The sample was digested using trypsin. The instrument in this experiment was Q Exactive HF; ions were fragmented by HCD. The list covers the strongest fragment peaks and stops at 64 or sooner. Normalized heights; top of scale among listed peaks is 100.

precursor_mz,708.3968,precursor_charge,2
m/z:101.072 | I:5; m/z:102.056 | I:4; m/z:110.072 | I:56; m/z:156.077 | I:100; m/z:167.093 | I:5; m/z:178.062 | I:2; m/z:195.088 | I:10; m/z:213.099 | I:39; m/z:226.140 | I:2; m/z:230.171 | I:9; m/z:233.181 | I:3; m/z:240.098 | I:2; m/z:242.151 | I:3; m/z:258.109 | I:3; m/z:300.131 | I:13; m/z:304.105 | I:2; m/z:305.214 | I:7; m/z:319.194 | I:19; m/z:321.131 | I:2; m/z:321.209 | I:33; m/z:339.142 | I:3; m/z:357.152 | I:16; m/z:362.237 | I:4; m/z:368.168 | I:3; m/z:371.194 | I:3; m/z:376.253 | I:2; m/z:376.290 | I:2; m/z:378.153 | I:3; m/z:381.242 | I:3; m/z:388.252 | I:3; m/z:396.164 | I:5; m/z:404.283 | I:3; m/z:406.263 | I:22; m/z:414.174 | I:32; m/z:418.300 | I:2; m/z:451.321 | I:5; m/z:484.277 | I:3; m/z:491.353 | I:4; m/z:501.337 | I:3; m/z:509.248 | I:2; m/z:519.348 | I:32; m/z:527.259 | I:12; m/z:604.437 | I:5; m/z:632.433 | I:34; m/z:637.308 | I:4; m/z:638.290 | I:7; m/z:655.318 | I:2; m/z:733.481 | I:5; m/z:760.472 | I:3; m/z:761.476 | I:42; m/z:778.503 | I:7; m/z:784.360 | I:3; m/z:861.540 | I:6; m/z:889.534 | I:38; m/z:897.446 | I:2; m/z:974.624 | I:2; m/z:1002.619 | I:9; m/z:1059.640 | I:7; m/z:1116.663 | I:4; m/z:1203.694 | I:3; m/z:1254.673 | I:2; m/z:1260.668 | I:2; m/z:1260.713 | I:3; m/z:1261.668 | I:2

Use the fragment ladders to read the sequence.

A precursor at m/z 708.3968 with charge 2+ means a neutral mass of 1414.779 Da.

y series, read from the C-terminus, starting from water plus a proton (19.018):
y1 156.077: +137.059 = H
y2 213.099: +57.022 = G
y3 300.131: +87.032 = S
y4 357.152: +57.021 = G
y5 414.174: +57.022 = G
y6 527.259: +113.085 = L/I
y7 655.318: +128.059 = Q
y8 784.360: +129.042 = E
y9 897.446: +113.086 = L/I
From the end of the y ladder to the whole peptide (MH+): 518.34 = maybe L/I + T, after taking off the terminal +304.21; order not shown

With a proton (1.007) as the starting point, the b ladder from the N-terminus reads:
b1 406.263: +405.256 = T with the terminal +304.21
b2 519.348: +113.085 = L/I
b3 632.433: +113.085 = L/I
b4 761.476: +129.043 = E
b5 889.534: +128.058 = Q
b6 1002.619: +113.085 = L/I
b7 1059.640: +57.021 = G
b8 1116.663: +57.023 = G
b9 1203.694: +87.031 = S
b10 1260.713: +57.019 = G
End of the b ladder to MH+ - H2O: 137.06 = H

Record: peptide (tmtpro)-TLLEQLGGSGH, matched; mass 1414.774 Da, calculated. The masses do not tell L from I, so that choice is not read from the ladders.

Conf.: almost certain, 99%
Marked peaks: 156.077 y1, 110.072 immonium H, 761.476 b4, 213.099 y2, 889.534 b5, 632.433 b3, 519.348 b2, 414.174 y5, 406.263 b1, 357.152 y4, 300.131 y3, 527.259 y6, 195.088 y2-H2O, 1002.619 b6, 305.214 intact tag, 638.290 y7-NH3, 1059.640 b7, 861.540 a5, 396.164 y5-H2O, 101.072 immonium Q, 604.437 a3, 733.481 a4, 637.308 y7-H2O, 491.353 a2, 102.056 immonium E, 1116.663 b8, 501.337 b2-H2O, 258.109 int EQ, 784.360 y8, 339.142 y4-H2O, 484.277 int LLEQ, 1260.713 b10, 371.194 int LEQ, 1203.694 b9, 242.151 int QL, 240.098 int EQ-H2O, 974.624 a6, 655.318 y7, 897.446 y9, 509.248 y6-H2O